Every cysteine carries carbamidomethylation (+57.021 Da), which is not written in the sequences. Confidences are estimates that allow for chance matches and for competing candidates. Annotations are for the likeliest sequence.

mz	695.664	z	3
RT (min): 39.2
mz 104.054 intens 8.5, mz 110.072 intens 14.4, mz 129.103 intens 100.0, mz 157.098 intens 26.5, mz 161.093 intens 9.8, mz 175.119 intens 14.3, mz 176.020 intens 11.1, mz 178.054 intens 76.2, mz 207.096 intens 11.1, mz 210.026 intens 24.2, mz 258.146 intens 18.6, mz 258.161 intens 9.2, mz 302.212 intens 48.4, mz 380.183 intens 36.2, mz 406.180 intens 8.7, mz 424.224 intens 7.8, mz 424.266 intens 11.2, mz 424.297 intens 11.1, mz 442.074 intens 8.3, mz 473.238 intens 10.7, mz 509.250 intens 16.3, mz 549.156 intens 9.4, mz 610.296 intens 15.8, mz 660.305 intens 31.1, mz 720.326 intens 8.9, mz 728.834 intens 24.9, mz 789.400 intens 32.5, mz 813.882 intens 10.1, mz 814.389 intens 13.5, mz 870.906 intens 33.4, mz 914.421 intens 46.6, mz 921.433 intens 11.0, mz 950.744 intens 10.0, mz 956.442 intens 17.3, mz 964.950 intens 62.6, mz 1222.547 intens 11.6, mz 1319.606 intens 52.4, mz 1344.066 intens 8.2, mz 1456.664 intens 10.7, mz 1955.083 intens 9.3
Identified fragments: 104.054 immonium M | 110.072 immonium H | 129.103 a2 | 157.098 b2 | 175.119 y1 | 258.146 b3 | 509.250 b11-NH3 2+ | 660.305 y11 2+ | 720.326 y12-NH3 2+ | 728.834 y12 2+ | 789.400 y6 | 813.882 y14 2+ | 814.389 y14 2+ isotope | 870.906 y15 2+ | 914.421 y16 2+ | 956.442 y17-NH3 2+ | 964.950 y17 2+ | 1222.547 y10 | 1319.606 y11 | 1456.664 y12
Top hit: GVTSNAVHPGNMMYSNIHR
How sure: near certain
Chemical formula: C87H137N29O27S2; Backbone bonds with an ion: 9 of 18; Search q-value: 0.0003; From protein: WW domain-containing oxidoreductase (WWOX, Q9NZC7); Position in protein: 315-333; Precursor neutral mass: 2083.970 Da; Residues whose order the peaks leave open: G1-V2, A6-V7, G10-M13, Y14-H18

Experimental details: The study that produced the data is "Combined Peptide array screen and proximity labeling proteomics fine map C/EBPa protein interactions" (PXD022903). The sample is from Homo sapiens. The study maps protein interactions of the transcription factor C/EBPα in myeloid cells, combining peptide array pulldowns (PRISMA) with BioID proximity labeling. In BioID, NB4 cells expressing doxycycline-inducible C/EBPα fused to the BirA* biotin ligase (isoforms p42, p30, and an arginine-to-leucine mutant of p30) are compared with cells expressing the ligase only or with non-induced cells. Peptides were produced with trypsin as the protease. Fragment ions were generated by HCD.